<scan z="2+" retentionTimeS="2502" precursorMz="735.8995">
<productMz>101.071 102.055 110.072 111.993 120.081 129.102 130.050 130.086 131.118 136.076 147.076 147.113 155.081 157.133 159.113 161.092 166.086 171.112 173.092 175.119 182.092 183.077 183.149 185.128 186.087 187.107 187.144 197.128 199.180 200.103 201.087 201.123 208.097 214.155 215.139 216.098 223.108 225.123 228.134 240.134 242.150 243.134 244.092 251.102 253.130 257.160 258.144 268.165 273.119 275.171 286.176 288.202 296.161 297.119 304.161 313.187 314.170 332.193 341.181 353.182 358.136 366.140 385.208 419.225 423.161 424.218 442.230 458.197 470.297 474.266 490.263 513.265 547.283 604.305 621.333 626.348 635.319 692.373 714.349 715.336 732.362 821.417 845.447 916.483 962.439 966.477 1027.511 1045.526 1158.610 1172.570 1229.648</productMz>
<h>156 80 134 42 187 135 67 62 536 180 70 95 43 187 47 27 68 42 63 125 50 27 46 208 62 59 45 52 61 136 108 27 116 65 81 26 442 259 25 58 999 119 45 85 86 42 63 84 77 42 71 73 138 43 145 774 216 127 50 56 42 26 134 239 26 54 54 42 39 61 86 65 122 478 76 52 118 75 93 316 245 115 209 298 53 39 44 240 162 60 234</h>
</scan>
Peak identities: y1 +K at 147.11; y2 +Q at 275.17; y3 +G at 332.19; y4 +S at 419.23; y5 +A at 490.26; y6 +G at 547.28; y7 +G at 604.31; y8 +Q at 732.36; y9 +I at 845.45; y10 +A at 916.48; y11 +E at 1045.53; y12 +L at 1158.61; y13 +A at 1229.65; b2 +LQ at 242.15; b3 +A at 313.19; b6 +LEA at 626.35; y1-H2O at 129.10; y1-NH3 at 130.09; y2-H2O at 257.16; y2-NH3 at 258.14; y8-H2O at 714.35; y8-NH3 at 715.34; y11-H2O at 1027.51; b2-NH3 at 225.12; b3-NH3 at 296.16; a2 at 214.16; internal AL-CO at 157.13; internal EA-CO at 173.09; internal EA-H2O at 183.08; internal AL at 185.13; internal QG at 186.09; internal QA at 200.10; internal EA at 201.09; internal LE-CO at 215.14; internal GAS at 216.10; internal LE at 243.13; internal SGQ at 273.12; internal ALE at 314.17; internal ALEA at 385.21; internal QALE at 442.23; immonium Q at 101.07; immonium E at 102.06
Match: LQALEAIQGGASGQK
P(correct): 99%
PTMs: none
Elemental formula: C62H107N19O22
Mass error: +0.4 ppm
Matched intensity: 64%
Backbone bonds with an ion: 13 of 14
Peptide ends: one end was not made by the enzyme

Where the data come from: Source organism: Synechococcus elongatus PCC 7942 = FACHB-805. Experimental condition: strain: PCC 7942; material: isolated thylakoid membranes; genotype: wild type; medium: BG11; treatment: growth light (40 µmol photons m-2 s-1); time: 14 days. Proteolysis: trypsin. Instrument for these spectra: Q Exactive.